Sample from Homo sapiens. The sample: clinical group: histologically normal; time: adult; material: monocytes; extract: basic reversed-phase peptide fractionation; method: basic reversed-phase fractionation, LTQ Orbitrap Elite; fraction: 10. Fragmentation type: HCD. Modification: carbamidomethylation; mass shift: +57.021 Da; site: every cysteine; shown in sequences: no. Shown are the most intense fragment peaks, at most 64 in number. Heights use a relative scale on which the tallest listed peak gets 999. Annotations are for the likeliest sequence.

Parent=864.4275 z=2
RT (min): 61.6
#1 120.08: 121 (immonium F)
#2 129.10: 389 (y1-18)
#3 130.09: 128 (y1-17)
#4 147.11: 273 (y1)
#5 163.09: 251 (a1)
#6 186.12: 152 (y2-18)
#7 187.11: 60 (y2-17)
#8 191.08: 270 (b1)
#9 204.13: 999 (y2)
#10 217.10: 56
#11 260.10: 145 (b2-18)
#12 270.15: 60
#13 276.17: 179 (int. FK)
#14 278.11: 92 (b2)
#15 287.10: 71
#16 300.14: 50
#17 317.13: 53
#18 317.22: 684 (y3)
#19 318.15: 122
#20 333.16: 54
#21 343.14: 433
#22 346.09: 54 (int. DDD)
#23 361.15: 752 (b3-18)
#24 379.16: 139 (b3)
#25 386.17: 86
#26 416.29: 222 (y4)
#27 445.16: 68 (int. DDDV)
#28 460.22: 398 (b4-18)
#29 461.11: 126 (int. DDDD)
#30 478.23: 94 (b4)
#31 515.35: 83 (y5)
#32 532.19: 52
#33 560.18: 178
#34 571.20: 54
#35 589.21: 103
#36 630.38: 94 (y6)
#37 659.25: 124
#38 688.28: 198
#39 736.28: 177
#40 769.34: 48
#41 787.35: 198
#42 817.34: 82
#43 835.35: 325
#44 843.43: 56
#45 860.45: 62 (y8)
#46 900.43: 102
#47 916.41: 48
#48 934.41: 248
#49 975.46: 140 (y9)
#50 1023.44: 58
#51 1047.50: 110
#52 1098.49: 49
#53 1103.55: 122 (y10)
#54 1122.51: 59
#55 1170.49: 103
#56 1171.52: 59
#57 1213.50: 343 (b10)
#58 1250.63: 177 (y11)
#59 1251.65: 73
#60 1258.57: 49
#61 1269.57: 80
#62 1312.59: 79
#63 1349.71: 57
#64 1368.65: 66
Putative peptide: [Carbamyl]-FSTVFKDDDDVVIGK (confident)
Molecular formula: C77H118N18O27; Mass error: -0.5 ppm; Matched intensity: 63%; From protein: Actin-related protein 2/3 complex subunit 2 (ARPC2, O15144); Position in protein: 165-179; Observed mass: 1726.840 Da